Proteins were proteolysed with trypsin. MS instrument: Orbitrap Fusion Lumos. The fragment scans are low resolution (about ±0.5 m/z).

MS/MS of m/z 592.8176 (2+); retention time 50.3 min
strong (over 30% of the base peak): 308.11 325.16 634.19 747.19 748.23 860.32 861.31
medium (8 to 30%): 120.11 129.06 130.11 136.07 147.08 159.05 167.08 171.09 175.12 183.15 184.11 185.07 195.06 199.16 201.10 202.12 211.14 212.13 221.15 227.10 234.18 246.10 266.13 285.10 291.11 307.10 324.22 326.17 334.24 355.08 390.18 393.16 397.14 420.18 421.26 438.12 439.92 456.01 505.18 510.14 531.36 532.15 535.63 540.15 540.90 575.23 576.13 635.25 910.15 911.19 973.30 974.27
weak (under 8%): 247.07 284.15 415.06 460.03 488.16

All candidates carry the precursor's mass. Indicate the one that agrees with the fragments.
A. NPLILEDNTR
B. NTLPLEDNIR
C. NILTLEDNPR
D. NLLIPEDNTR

A, that is, NPLILEDNTR.

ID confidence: secure
Fragment annotation: 747.19 y6, 860.32 y7, 325.16 b3, 748.23 y6 iso1, 308.11 b3-NH3, 634.19 y5, 861.31 y7 iso1, 973.30 y8, 212.13 b2, 390.18 y3, 505.18 y4, 175.12 y1, 420.18 b4-H2O, 974.27 y8 iso1, 307.10 b3-H2O, 438.12 b4, 195.06 b2-NH3, 635.25 y5 iso1, 488.16 y4-NH3